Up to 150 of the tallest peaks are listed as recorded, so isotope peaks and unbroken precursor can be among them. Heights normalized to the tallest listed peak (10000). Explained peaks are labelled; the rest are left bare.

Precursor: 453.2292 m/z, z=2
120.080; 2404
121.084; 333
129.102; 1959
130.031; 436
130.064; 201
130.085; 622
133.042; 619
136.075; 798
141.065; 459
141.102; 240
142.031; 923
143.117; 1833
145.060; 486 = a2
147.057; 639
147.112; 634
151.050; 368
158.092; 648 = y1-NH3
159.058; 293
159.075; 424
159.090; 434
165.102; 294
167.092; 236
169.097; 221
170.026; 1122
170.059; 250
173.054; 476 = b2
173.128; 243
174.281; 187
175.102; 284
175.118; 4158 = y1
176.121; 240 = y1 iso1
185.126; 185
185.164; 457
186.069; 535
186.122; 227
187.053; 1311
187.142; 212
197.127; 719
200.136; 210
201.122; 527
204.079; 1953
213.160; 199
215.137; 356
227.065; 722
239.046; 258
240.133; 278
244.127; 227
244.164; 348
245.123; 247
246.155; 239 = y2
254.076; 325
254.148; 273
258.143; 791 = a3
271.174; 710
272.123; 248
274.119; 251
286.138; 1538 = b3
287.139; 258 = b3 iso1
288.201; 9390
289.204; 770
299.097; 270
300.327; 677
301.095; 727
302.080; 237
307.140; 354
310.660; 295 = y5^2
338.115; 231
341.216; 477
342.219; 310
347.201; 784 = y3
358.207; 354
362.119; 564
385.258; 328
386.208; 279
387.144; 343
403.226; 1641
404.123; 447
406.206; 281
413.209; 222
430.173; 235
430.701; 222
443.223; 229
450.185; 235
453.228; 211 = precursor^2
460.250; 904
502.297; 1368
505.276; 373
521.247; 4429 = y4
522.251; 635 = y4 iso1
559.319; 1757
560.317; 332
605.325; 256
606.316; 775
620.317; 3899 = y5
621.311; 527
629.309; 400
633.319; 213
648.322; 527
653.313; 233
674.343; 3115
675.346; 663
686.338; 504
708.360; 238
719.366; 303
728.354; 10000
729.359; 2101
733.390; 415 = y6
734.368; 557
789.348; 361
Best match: DGLVC(+71.04)TAR
Chance of being right: 90%
Mods: propionamide on C5
Molecular formula: C36H64N12O13S
Mass error: +0.2 ppm
Protein: Delta(24)-sterol reductase (DIM, Q39085)
Residues: 82-89
Observed mass: 904.444 Da

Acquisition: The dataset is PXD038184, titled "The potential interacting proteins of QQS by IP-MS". Organism of origin: Arabidopsis thaliana. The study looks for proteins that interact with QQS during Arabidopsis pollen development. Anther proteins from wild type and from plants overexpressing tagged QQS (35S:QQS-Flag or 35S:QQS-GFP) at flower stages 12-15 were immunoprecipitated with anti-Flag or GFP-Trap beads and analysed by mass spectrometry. Sample details: material: anthers; time: flower stage 12-15; extract: immunoprecipitate. Peptides were generated by digestion with trypsin. Mass spectrometer LTQ, fragmentation HCD.